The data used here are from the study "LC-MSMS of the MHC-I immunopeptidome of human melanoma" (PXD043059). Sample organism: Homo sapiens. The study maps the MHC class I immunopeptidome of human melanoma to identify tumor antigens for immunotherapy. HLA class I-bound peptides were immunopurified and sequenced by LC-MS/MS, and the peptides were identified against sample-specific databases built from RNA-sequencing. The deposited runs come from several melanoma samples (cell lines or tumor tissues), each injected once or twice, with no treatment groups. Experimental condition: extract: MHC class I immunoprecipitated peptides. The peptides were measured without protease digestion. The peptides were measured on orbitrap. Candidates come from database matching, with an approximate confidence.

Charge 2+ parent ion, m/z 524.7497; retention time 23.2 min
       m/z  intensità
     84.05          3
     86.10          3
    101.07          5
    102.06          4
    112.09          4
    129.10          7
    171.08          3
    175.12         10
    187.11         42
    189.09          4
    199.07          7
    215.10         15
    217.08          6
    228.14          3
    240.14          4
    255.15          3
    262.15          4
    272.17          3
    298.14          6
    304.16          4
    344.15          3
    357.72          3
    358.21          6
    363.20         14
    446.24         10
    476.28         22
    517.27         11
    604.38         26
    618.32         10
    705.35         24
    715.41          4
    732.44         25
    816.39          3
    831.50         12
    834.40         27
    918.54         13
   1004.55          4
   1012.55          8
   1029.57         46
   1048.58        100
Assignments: 84.05 = imm(E-H2O); 102.06 = imm(E); 112.09 = imm(R-NH3); 175.12 = y1+; 187.11 = a2+; 215.10 = b2+; 255.15 = y2-NH3+; 272.17 = y2+; 344.15 = b3+; 446.24 = y4+; 517.27 = y5+; 618.32 = y6+; 705.35 = y7+; 816.39 = y8-H2O+; 834.40 = y8+
Candidates, best first:
  DVESTASSPR, confident, 99%
PTMs: none
Elemental formula: C41H69N13O19
Calculated mass: 1047.4833 Da
Error: +1.5 ppm
Intensity explained: 34%
Protein match: GON-4-like protein (GON4L, Q3T8J9)
Residues: 393-402
Organism: Homo sapiens
Measured neutral mass: 1047.485 Da